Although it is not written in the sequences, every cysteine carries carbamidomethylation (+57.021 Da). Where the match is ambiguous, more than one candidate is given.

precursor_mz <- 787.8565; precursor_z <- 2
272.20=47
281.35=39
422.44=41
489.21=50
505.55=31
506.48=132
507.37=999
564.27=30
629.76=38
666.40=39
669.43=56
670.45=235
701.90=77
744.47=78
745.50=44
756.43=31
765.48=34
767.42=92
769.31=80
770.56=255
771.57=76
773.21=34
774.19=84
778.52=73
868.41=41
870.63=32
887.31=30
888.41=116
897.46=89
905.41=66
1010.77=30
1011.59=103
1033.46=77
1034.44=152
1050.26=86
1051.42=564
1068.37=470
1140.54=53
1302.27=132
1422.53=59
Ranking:
* GDFDENLNYPEQK(+6) [0.99]
Modifications: a heavy SILAC label on K13
Intensity explained: 71%
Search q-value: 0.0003
Annotation: 281.35 is y2 | 489.21 is y4-H2O | 506.48 is y8++ | 507.37 is y4 | 564.27 is b5 | 670.45 is y5 | 701.90 is y11++ | 767.42 is y6-NH3 | 773.21 is b7-H2O | 774.19 is b7-NH3 | 887.31 is b8-H2O | 888.41 is b8-NH3 | 897.46 is y7 | 905.41 is b8 | 1011.59 is y8 | 1050.26 is b9-H2O | 1051.42 is b9-NH3 | 1068.37 is b9 | 1140.54 is y9 | 1422.53 is b12

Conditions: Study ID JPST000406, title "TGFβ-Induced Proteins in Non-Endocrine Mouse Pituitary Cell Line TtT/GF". organism=Mus musculus. The sample: strain: TtT/GF; material: cultured cells; silac mix: vehicle (light) and SB431542 TGFβ receptor I inhibitor (heavy); fraction: fraction 1. Peptides were generated by digestion with trypsin. The measurements were made on LTQ Orbitrap. Expect fragment mass errors of up to 0.5 m/z.